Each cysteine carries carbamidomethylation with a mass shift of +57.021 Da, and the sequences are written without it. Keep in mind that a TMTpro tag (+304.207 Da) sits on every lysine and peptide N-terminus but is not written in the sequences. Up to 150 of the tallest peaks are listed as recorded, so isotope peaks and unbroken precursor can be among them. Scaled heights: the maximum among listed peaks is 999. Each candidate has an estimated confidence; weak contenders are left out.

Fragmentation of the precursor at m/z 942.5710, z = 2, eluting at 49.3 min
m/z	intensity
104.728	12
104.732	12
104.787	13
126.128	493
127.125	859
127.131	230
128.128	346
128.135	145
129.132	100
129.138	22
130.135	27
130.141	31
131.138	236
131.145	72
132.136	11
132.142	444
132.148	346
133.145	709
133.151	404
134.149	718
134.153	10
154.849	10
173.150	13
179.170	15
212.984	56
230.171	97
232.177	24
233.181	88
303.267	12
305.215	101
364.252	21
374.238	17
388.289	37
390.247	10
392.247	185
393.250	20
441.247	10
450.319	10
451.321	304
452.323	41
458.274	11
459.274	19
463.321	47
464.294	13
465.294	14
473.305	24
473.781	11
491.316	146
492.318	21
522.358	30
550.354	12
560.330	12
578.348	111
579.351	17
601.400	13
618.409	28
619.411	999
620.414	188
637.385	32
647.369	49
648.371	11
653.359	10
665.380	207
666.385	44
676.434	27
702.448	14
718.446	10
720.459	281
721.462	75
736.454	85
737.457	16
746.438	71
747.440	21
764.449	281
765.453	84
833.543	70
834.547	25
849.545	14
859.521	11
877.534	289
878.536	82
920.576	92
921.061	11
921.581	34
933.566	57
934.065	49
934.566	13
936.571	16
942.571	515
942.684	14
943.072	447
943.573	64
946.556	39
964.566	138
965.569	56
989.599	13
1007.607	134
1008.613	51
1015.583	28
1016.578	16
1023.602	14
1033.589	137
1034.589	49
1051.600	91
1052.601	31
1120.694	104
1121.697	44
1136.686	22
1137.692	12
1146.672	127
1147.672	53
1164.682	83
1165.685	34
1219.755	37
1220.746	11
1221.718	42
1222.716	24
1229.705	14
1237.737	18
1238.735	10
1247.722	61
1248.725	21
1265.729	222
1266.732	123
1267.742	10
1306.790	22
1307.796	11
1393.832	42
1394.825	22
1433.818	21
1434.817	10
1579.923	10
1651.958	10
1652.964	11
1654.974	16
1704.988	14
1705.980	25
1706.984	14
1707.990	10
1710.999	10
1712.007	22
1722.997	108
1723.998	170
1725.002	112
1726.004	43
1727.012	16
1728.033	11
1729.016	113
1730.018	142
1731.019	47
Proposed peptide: SVSSVLSSLTPAK
Confidence: 0.99
Modified residues: only the fixed ones
Elemental formula: C71[13C]14H148N16[15N]4O26
Monoisotopic mass: 1883.1225 Da
Precursor mass error: +2.6 ppm
Share of listed intensity explained: 88%
Bond coverage: 12 of 12
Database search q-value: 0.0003
Protein's organism: Homo sapiens
Measured neutral mass: 1883.127 Da
Fragment ions:
  126.128 reporter
  127.125 reporter
  127.131 reporter
  128.128 reporter
  128.135 reporter
  129.132 reporter
  129.138 reporter
  130.135 reporter
  130.141 reporter
  131.138 reporter
  131.145 reporter
  132.136 reporter
  132.142 reporter
  132.148 reporter
  133.145 reporter
  133.151 reporter
  134.149 reporter
  134.153 reporter
  305.215 tag ion
  364.252 a1
  392.247 b1
  393.250 b1 isotope
  451.321 y1
  452.323 y1 isotope
  463.321 a2
  473.305 b2-H2O
  491.316 b2
  492.318 b2 isotope
  522.358 y2
  550.354 a3
  578.348 b3
  579.351 b3 isotope
  601.400 y3-H2O
  619.411 y3
  620.414 y3 isotope
  637.385 a4
  647.369 b4-H2O
  648.371 b4-H2O isotope
  665.380 b4
  666.385 b4 isotope
  702.448 y4-H2O
  720.459 y4
  721.462 y4 isotope
  736.454 a5
  737.457 a5 isotope
  746.438 b5-H2O
  747.440 b5-H2O isotope
  764.449 b5
  765.453 b5 isotope
  833.543 y5
  834.547 y5 isotope
  859.521 b6-H2O
  877.534 b6
  878.536 b6 isotope
  920.576 y6
  921.581 y6 isotope
  933.566 precursor-H2O++
  934.065 precursor-H2O++ isotope
  934.566 precursor-H2O++ 2nd isotope
  936.571 a7
  942.571 precursor++
  943.072 precursor++ isotope
  943.573 precursor++ 2nd isotope
  946.556 b7-H2O
  964.566 b7
  965.569 b7 isotope
  989.599 y7-H2O
  1007.607 y7
  1008.613 y7 isotope
  1023.602 a8
  1033.589 b8-H2O
  1034.589 b8-H2O isotope
  1051.600 b8
  1052.601 b8 isotope
  1120.694 y8
  1121.697 y8 isotope
  1136.686 a9
  1137.692 a9 isotope
  1146.672 b9-H2O
  1147.672 b9-H2O isotope
  1164.682 b9
  1165.685 b9 isotope
  1219.755 y9
  1237.737 a10
  1238.735 a10 isotope
  1247.722 b10-H2O
  1248.725 b10-H2O isotope
  1265.729 b10
  1266.732 b10 isotope
  1267.742 b10 2nd isotope
  1306.790 y10
  1307.796 y10 isotope
  1393.832 y11
  1394.825 y11 isotope
  1433.818 b12
  1434.817 b12 isotope

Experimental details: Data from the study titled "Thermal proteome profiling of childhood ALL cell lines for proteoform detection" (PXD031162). The sample is from Homo sapiens. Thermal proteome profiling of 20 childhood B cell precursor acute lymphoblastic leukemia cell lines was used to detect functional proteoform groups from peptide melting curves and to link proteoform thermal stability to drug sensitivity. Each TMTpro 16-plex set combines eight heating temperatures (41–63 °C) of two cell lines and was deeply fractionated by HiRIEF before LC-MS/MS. Conditions of this sample: material: cells; health: childhood B cell precursor acute lymphoblastic leukemia; extract: soluble protein after heat treatment; fraction: 57. The digest was prepared with trypsin. Acquisition details: instrument Q Exactive HF, fragmentation HCD.